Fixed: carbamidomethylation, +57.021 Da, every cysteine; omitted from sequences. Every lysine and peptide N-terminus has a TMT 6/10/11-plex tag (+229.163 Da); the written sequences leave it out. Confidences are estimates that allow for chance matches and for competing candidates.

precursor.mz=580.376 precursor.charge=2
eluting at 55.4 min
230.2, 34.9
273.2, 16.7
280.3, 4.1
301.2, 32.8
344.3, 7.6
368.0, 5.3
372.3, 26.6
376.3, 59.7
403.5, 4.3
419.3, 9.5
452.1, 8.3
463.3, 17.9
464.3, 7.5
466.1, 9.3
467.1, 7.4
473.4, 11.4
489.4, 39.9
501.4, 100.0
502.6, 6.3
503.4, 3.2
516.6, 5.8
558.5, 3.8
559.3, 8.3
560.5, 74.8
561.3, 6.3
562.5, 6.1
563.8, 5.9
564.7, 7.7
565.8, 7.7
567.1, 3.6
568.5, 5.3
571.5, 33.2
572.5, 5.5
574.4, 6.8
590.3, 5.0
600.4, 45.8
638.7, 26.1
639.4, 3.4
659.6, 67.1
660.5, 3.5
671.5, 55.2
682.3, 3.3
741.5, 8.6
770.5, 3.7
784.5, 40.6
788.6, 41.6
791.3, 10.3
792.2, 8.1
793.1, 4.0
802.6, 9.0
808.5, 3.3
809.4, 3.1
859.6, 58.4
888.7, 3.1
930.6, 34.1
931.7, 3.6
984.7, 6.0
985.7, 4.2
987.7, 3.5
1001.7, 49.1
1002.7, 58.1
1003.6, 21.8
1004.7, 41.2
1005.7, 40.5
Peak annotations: 376.3 (y1 +K) | 489.4 (y2 +L) | 560.5 (y3 +A) | 659.6 (y4 +V) | 788.6 (y5 +E) | 859.6 (y6 +A) | 301.2 (b1 +A) | 372.3 (b2 +A) | 501.4 (b3 +E) | 600.4 (b4 +V) | 671.5 (b5 +A) | 784.5 (b6 +L) | 770.5 (y5-H2O) | 273.2 (a1) | 344.3 (a2) | 473.4 (a3) | 571.5 (precursor-H2O++) | 561.3 (y3 iso1) | 660.5 (y4 iso1)
Likeliest peptide: AAEVALK
Probability: 98%
Could also be: none
PTMs: only the fixed ones; Chemical formula: C47[13C]8H96N10[15N]2O14; Monoisotopic mass: 1158.7378 Da; Organism: Homo sapiens; Precursor neutral mass: 1158.737 Da; Order not shown by the fragments: none

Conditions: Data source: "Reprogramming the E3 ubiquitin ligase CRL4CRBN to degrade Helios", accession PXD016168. Organism: Homo sapiens. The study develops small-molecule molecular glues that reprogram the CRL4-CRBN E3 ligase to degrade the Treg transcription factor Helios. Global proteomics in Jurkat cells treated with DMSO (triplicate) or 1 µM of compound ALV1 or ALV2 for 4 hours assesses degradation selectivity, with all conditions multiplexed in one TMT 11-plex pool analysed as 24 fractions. Sample conditions: run type: fraction series; strain: Jurkat; material: cells; health: T-cell acute lymphoblastic leukemia cell line; time: 4 hours; tmt channels: vehicle (DMSO) x3, ALV1 1 µM, ALV2 1 µM; fraction: 12. Digested with trypsin. MS instrument: Orbitrap Fusion Lumos | fragmentation: CID. Fragment tolerance: 0.5 m/z.